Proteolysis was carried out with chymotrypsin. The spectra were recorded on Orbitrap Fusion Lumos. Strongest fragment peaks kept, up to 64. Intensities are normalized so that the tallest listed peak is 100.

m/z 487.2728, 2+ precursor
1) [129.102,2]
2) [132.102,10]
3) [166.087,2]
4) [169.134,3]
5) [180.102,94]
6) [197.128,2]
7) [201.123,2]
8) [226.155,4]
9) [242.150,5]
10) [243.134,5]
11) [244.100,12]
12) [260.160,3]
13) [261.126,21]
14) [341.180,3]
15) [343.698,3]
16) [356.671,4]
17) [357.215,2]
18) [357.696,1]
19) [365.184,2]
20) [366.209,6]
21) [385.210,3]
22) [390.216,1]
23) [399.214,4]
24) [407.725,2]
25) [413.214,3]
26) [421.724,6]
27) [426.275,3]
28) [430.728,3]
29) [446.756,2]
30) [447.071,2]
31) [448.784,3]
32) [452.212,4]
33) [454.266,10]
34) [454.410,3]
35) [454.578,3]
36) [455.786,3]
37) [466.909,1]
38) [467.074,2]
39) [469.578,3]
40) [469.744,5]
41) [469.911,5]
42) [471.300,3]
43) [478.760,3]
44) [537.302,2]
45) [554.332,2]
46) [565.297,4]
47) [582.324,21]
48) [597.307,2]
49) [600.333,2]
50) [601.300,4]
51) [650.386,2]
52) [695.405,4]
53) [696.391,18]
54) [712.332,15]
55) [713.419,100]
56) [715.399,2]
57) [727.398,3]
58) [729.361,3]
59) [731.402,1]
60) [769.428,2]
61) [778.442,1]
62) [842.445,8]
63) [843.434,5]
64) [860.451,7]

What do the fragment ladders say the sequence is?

Precursor: m/z 487.2728; charge: 2+; neutral mass: 972.531 Da.

y series, C-terminal end first, starting from the mass of water plus a proton (19.018):
y1 132.102: +113.084 = L/I
y2 260.160: +128.058 = Q
y 713.419: +453.259 = a gap, not read here
y 860.451: +147.032 = M(+15.99)
From the end of the y ladder to the whole peptide (MH+): 113.09 = L/I

Reading from the N-terminal end, the b series starts at a proton (1.007):
b2 261.126: +260.119 = a gap that may be L/I + M(+15.99), or P + Y (this step gives no order)
b 601.300: +340.174 = a gap, not read here
b 842.445: +241.145 = a gap that may be L/I + Q (this step gives no order)
Step from the last b ion to MH+ less water: 113.08 = L/I

Joining the ladders at b 601.300 and y 260.160: 113.09 = L/I

Sequence with mass gaps: LM(ox)<340.174>LQL. Read L as L or I.

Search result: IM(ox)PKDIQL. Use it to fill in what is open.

PKD weighs 340.175, for the gap of 340.174.
Total: 972.531 Da calculated, 972.531 Da from the precursor.

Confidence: confident
Fragment annotation: y1 (132.102); b2-CH4SO (197.128); internal PK (226.155); y2-H2O (242.150); y2-NH3 (243.134); y2 (260.160); b2 (261.126); internal PKD (341.180); y6(2+) (357.215); b6(2+) (357.696); b7-NH3(2+) (413.214); b7(2+) (421.724); y7(2+) (430.728); internal PKDI (454.266); p-NH3(2+) (478.760); b5-CH4SO (537.302); internal PKDIQ (582.324); b5 (601.300); b6-CH4SO (650.386); y6-H2O (695.405); y6-NH3 (696.391); y6 (713.419); b7-CH4SO (778.442); b7 (842.445); y7-NH3 (843.434); y7 (860.451)